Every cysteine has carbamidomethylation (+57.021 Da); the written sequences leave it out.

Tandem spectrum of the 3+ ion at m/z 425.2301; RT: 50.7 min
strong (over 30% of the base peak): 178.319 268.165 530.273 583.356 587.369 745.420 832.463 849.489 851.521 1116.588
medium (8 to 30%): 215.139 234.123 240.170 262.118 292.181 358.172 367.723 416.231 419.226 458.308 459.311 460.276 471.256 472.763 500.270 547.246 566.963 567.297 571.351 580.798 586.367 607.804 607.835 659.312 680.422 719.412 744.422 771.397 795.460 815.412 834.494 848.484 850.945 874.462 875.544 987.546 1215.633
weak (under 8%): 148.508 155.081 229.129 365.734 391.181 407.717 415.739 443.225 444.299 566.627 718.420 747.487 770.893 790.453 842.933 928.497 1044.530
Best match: LTDLREELER
Confidence: 99%
Modifications: none
Elemental formula: C53H92N16O20
Precursor error: +0.9 ppm
Explained intensity: 21%
Cleavages seen: 9 of 9
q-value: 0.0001
Marked peaks:
- y7^2, 472.763
- y9^2, 580.798
- z4, 530.273
- z5, 659.312
- z6, 815.412
- z7, 928.497
- b2, 215.139
- c4, 460.276
- c6, 745.420
- c7, 874.462
- c8, 987.546
- c9, 1116.588
- z8+1, 1044.530
- precursor-18^3, 419.226

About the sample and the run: The sample: organism: Homo sapiens; method: Orbitrap Fusion Lumos, trypsin digest, EThcD. The digesting enzyme was trypsin. The experiment used EThcD for fragmentation.